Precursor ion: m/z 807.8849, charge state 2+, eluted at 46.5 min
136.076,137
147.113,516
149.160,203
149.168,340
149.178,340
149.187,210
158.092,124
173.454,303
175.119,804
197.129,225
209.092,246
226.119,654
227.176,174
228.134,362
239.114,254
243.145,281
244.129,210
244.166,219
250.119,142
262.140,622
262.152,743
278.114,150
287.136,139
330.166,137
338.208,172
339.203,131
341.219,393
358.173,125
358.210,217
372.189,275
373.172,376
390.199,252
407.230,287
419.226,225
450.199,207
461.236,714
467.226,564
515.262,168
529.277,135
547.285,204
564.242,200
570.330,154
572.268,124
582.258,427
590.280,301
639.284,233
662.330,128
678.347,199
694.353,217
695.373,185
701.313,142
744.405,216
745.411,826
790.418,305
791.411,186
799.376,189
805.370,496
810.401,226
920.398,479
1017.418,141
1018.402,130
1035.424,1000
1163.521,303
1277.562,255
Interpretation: (pyro)-QIINKDDSQEAQDK (high)
PTMs: cyclisation to pyroglutamate on the N-terminus
Elemental formula: C66H107N19O28
Calculated mass: 1613.7533 Da
Explained intensity: 50%
Bonds covered: 10 of 13
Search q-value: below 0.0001
Protein: Tetratricopeptide repeat protein (HMPREF0397_0477, D5RB92)
Species: Fusobacterium nucleatum
Observed mass: 1613.755 Da
Residues the ladder does not order: Q1-I3, S8-Q9
Peak annotations:
| m/z | ion |
|---|---|
| 147.113 | y_1 |
| 197.129 | a_2 |
| 227.176 | int(II) |
| 228.134 | int(IN) |
| 243.145 | int(NK) |
| 244.129 | y_2-H2O |
| 262.140 | y_2 |
| 338.208 | b_3 |
| 341.219 | int(IIN) |
| 358.173 | int(NKD) |
| 372.189 | y_3-H2O |
| 373.172 | y_3-NH3 |
| 390.199 | y_3 |
| 461.236 | y_4 |
| 572.268 | y_5-H2O |
| 582.258 | y_10++ |
| 590.280 | y_5 |
| 639.284 | y_11++ |
| 678.347 | b_6-NH3 |
| 695.373 | b_6 |
| 701.313 | y_6-NH3 |
| 799.376 | precursor-NH3++ |
| 805.370 | y_7 |
| 810.401 | b_7 |
| 920.398 | y_8 |
| 1017.418 | y_9-H2O |
| 1018.402 | y_9-NH3 |
| 1035.424 | y_9 |
| 1163.521 | y_10 |
| 1277.562 | y_11 |

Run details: The sample analysed here came from Fusobacterium nucleatum subsp. nucleatum ATCC 23726. Experimental condition: strain: ATCC 23726; material: cells; genome: NZ_CP028109.1. The proteins had been digested by trypsin. Instrument used: Orbitrap Fusion. Fragmentation used: HCD.